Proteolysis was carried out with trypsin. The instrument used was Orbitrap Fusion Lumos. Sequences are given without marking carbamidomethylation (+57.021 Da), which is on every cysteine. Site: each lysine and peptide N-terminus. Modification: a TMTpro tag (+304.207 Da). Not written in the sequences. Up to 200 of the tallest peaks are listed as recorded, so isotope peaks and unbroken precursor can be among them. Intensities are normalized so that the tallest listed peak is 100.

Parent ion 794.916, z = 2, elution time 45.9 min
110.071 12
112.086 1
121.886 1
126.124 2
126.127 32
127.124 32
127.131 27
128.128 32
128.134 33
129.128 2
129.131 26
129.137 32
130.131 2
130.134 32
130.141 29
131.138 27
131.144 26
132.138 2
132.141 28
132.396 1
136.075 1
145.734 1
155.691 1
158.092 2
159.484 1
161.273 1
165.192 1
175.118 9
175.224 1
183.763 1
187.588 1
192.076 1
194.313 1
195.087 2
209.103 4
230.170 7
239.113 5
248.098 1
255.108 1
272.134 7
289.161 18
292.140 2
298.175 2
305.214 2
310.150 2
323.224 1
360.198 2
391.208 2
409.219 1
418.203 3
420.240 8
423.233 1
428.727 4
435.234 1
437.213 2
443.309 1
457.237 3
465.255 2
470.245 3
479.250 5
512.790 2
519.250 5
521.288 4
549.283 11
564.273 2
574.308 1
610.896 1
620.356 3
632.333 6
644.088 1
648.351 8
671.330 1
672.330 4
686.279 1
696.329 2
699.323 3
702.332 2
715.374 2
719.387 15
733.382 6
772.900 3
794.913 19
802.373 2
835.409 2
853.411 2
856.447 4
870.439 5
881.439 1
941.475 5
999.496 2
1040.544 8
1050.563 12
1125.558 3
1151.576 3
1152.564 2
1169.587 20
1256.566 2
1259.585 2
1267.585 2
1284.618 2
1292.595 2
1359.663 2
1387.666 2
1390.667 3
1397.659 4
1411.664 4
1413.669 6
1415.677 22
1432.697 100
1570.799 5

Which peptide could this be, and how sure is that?
DEVAHTLTENR (0.99)

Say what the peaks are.
110.071,imm H
112.086,imm R-NH3
126.124,reporter
126.127,reporter
127.124,reporter
127.131,reporter
128.128,reporter
128.134,reporter
129.128,reporter
129.131,reporter
129.137,reporter
130.131,reporter
130.134,reporter
130.141,reporter
131.138,reporter
131.144,reporter
132.138,reporter
132.141,reporter
158.092,y1-NH3
175.118,y1
209.103,internal-AH
239.113,internal-HT
272.134,y2-NH3
289.161,y2
292.140,internal-AHT-H2O
305.214,whole tag
310.150,internal-AHT
409.219,internal-VAHT
418.203,y3
420.240,b1
423.233,internal-AHTL
428.727,b5++
437.213,internal-EVAH
470.245,b6-H2O++
479.250,b6++
519.250,y4
521.288,a2
549.283,b2
620.356,a3
632.333,y5
648.351,b3
715.374,y6-H2O
719.387,b4
733.382,y6
794.913,prec++
853.411,y7-NH3
856.447,b5
870.439,y7
941.475,y8
1040.544,y9
1151.576,y10-H2O
1152.564,y10-NH3
1169.587,y10